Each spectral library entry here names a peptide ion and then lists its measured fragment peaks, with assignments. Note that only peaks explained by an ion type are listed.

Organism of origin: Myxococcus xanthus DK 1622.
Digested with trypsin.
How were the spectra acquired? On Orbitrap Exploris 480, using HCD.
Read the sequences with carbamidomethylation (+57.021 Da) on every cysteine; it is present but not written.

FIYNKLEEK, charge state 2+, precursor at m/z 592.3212
258.144 95 y2-H2O
261.160 235 b2
276.155 135 y2
387.190 39 y3-H2O
405.202 53 y3
406.211 37 b3-H2O
462.246 228 y7²⁺
485.274 29 NKLE internal
518.281 87 y4
518.789 192 y8²⁺
583.316 49 precursor-H2O²⁺
583.804 79 precursor-NH3²⁺
646.381 70 y5
760.423 202 y6
891.454 29 b7-NH3
905.471 62 y7-H2O
906.466 86 y7-NH3
908.488 76 b7
923.483 999 y7
1036.561 72 y8
Confidence: near certain

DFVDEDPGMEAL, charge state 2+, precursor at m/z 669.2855
261.090 146 ME internal
263.103 999 b2
270.108 110 DPG internal
286.121 95 PGM internal
314.172 109 y3-H2O
360.104 156 DED internal
362.172 272 b3
401.149 108 DPGM internal
415.165 563 PGME internal
459.175 174 VDED internal
477.202 130 b4
486.204 260 PGMEA internal
606.246 134 b5
617.298 559 y6
721.273 186 b6
732.327 123 y7
875.342 527 b8
1006.375 379 b9
1135.418 230 b10
Confidence: very likely

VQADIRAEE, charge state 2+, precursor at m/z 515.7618
457.222 299 y8-H2O²⁺
617.325 497 y5
732.352 184 y6
737.397 79 b7-NH3
803.389 999 y7
914.419 203 y8-NH3
931.445 108 y8
Confidence: near certain

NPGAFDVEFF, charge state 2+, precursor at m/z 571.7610
269.123 97 b3
313.154 999 y2
323.136 145 b4-NH3
340.163 308 b4
373.186 164 PGAF internal
470.204 245 b5-NH3
487.228 107 b5
488.214 558 PGAFD internal
584.245 124 b6-H2O
585.234 145 b6-NH3
602.255 460 b6
683.311 135 b7-H2O
684.303 246 b7-NH3
701.326 452 b7
813.347 288 b8-NH3
830.374 656 b8
977.440 98 b9
Confidence: near certain

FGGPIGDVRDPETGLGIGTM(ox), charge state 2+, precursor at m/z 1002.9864
267.101 525 y2
306.112 730 y3-H2O
324.122 999 y3
325.186 138 GGPI internal
329.181 134 TGLG internal
437.207 301 y4
444.262 253 a5
472.253 178 b5
476.220 261 y5-H2O
494.228 549 y5
664.328 176 y7
765.382 149 y8
776.376 147 b16-NH3²⁺
784.892 362 b16²⁺
785.388 437 b16²⁺ M+1
899.470 191 b9
993.983 337 precursor-H2O²⁺
1014.505 400 b10
1240.591 280 b12
1262.596 149 y12
1341.638 199 b13
1342.648 207 b13 M+1
1361.673 171 y13
1398.664 153 b14
1483.745 970 a15
1511.746 677 b15
1512.751 707 b15 M+1
1533.723 297 y15
1568.771 452 b16
1653.863 268 a17
1681.864 830 b17
1738.880 238 b18
Confidence: near certain

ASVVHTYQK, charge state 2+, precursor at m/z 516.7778
258.145 379 b3
275.172 115 y2
338.675 325 y5²⁺
388.209 392 y6²⁺
437.743 285 y7²⁺
438.239 320 y3
481.259 438 y8²⁺
494.272 120 b5
507.773 354 precursor-H2O²⁺
530.236 111 HTYQ internal
539.283 399 y4
595.321 139 b6
658.332 205 y5-H2O
676.341 999 y5
740.374 139 b7-H2O
757.396 103 y6-H2O
758.388 178 b7
775.410 781 y6
874.479 252 y7
886.443 167 b8
Confidence: near certain